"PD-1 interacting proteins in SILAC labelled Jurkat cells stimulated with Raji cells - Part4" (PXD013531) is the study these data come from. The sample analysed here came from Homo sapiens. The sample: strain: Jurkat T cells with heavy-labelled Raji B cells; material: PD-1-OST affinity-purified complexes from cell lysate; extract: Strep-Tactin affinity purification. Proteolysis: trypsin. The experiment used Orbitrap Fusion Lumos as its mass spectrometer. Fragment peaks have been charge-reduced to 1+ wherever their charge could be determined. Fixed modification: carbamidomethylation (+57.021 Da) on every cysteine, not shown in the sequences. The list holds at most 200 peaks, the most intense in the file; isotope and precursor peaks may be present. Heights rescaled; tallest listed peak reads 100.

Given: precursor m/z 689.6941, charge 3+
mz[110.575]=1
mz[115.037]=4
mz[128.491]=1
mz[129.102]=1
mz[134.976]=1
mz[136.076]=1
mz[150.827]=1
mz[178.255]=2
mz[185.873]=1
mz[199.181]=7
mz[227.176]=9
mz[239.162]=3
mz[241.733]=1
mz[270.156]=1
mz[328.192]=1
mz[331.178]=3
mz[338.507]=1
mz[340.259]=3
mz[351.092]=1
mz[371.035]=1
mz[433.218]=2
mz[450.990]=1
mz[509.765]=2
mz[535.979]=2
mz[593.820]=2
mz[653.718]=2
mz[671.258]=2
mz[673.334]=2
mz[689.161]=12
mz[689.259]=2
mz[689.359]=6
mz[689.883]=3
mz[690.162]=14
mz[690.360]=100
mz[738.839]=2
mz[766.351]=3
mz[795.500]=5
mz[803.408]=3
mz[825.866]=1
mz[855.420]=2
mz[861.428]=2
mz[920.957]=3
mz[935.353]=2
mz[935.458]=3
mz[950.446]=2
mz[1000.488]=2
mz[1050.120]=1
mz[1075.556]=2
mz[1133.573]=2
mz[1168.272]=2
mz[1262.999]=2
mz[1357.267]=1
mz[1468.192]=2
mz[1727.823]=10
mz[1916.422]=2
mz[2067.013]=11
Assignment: LILPVGPAGGNQM[+15.9949]LEQYDK[+8.0142], probability 0.90
Formula: C85[13C]6H147N21[15N]2O29S | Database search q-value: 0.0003 | Organism: Homo sapiens | Measured neutral mass: 2066.060 Da | Order not fixed by the main ion series: P4-V5, G6-Q12, L14-Q16, D18-K19
Ion assignments: 136.076 imm Y, 199.181 a2, 227.176 b2, 270.156 y2, 340.259 b3, 433.218 y3, 766.351 y14(2+), 803.408 y6, 855.420 y16-H2O(2+), 920.957 y17(2+), 950.446 y7, 1727.823 y16